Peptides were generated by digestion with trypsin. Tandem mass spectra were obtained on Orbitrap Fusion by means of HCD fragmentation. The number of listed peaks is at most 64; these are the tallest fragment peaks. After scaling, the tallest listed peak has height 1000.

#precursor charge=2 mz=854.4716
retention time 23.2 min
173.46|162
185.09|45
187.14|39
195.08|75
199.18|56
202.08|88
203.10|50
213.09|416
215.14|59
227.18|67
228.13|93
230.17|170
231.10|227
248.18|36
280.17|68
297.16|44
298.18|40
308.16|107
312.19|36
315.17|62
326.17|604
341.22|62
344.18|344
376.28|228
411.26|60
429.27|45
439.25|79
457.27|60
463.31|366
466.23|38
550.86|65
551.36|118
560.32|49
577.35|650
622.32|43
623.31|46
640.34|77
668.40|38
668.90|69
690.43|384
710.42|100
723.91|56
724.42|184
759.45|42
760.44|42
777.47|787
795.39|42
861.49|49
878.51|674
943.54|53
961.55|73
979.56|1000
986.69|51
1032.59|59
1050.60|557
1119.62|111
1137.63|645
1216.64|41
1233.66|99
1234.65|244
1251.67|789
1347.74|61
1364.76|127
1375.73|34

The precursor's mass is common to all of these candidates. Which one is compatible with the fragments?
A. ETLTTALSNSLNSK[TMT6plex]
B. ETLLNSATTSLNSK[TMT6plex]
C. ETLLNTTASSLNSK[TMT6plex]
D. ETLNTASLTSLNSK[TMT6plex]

B
The b and y ion matches total 8 for A, 14 for B, 11 for C and 9 for D.

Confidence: secure, 99%
Peak assignments:
* 187.14 = internal TL-CO
* 199.18 = internal LL-CO
* 202.08 = internal NS
* 203.10 = a(2)
* 213.09 = b(2)-H2O
* 215.14 = internal TL
* 227.18 = internal LL
* 228.13 = internal LN
* 230.17 = intact tag
* 231.10 = b(2)
* 297.16 = internal LNS-H2O
* 315.17 = internal LNS
* 326.17 = b(3)-H2O
* 341.22 = internal LLN
* 344.18 = b(3)
* 376.28 = y(1)
* 429.27 = a(4)
* 439.25 = b(4)-H2O
* 457.27 = b(4)
* 463.31 = y(2)
* 560.32 = y(3)-NH3
* 577.35 = y(3)
* 640.34 = b(6)-H2O
* 690.43 = y(4)
* 759.45 = y(5)-H2O
* 760.44 = y(5)-NH3
* 777.47 = y(5)
* 861.49 = y(6)-NH3
* 878.51 = y(6)
* 961.55 = y(7)-H2O
* 979.56 = y(7)
* 1032.59 = y(8)-H2O
* 1050.60 = y(8)
* 1119.62 = y(9)-H2O
* 1137.63 = y(9)
* 1233.66 = y(10)-H2O
* 1234.65 = y(10)-NH3
* 1251.67 = y(10)
* 1347.74 = y(11)-NH3
* 1364.76 = y(11)